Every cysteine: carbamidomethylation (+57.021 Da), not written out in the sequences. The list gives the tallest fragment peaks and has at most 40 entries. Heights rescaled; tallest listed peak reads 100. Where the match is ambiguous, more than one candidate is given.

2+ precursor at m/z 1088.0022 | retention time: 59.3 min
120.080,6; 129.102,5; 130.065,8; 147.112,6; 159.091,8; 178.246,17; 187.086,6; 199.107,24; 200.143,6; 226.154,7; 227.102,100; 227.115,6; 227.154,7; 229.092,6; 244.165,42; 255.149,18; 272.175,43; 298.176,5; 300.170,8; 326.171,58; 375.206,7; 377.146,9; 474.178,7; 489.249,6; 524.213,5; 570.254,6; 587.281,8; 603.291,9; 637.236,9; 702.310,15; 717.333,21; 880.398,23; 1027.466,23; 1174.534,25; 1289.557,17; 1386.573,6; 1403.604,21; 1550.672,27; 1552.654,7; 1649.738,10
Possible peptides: {"WLPEVFNDFFYNNNMPK": "99%"}
Elemental formula: C104H139N23O27S
Calculated mass: 2173.9931 Da
Intensity explained: 85%
Observed mass: 2173.990 Da
Peptide ends: one end was not made by the enzyme
Peak annotations: 120.080: Imm-F; 129.102: y1-H2O; 147.112: y1; 159.091: Imm-W; 199.107: int. PE-CO; 226.154: y2-H2O; 227.102: int. PE; 229.092: int. NN; 244.165: y2; 272.175: a2; 300.170: b2; 326.171: int. PEV; 375.206: y3; 377.146: int. FND; 474.178: int. NNNM; 489.249: y4; 524.213: int. FNDF; 587.281: int. PEVFN; 603.291: y5; 702.310: y11 2+; 717.333: y6; 880.398: y7; 1027.466: y8; 1174.534: y9; 1289.557: y10; 1386.573: y11-NH3; 1403.604: y11; 1550.672: y12; 1649.738: y13

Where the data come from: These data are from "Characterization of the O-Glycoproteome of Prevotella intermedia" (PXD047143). The sample material stems from Prevotella intermedia ATCC 25611 = DSM 20706. Sample conditions: strain: ATCC 25611. Peptides were produced with trypsin as the protease. Tandem mass spectra were obtained on Orbitrap Fusion Lumos.